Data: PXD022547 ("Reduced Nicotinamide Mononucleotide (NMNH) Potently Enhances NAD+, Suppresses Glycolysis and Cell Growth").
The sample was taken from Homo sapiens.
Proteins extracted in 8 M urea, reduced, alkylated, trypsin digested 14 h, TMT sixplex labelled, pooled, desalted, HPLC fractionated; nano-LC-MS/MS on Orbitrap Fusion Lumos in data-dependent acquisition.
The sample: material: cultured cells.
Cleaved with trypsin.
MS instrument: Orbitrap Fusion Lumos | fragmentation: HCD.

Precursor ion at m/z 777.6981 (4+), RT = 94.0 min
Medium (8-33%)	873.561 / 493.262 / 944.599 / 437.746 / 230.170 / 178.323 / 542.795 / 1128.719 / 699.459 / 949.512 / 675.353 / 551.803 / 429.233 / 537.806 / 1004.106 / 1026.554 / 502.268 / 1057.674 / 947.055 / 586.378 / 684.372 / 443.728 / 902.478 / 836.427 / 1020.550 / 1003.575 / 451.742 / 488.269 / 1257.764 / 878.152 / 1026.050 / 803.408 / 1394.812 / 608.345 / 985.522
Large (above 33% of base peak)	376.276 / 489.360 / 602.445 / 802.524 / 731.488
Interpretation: SK[+229.1629]DDQVTVIGAGVTLHEALAAAELLK[+229.1629], medium; alternatively K[+229.1629]SDDQVTVIGAGVTLHEALAAAELLK[+229.1629], very low
Two adjacent residues could be the other way round.
Measured neutral mass: 3106.763 Da
Assigned peaks under the best match: 376.28 y1 +K[+229.1629]; 489.36 y2 +L; 602.45 y3 +L; 731.49 y4 +E; 802.52 y5 +A; 873.56 y6 +A; 944.60 y7 +A; 1057.67 y8 +L; 1128.72 y9 +A; 1257.76 y10 +E; 1394.81 y11 +H; 947.06 y17^2; 675.35 b4; 803.41 b5 +Q; 902.48 b6 +V; 451.74 b6^2; 502.27 b7^2 +T; 551.80 b8^2 +V; 608.35 b9^2 +I; 1026.05 b18^2; 684.37 b18^3; 985.52 b7-18; 493.26 b7-18^2; 542.80 b8-18^2; 230.17 tag ion; 1026.55 b18^2 isotope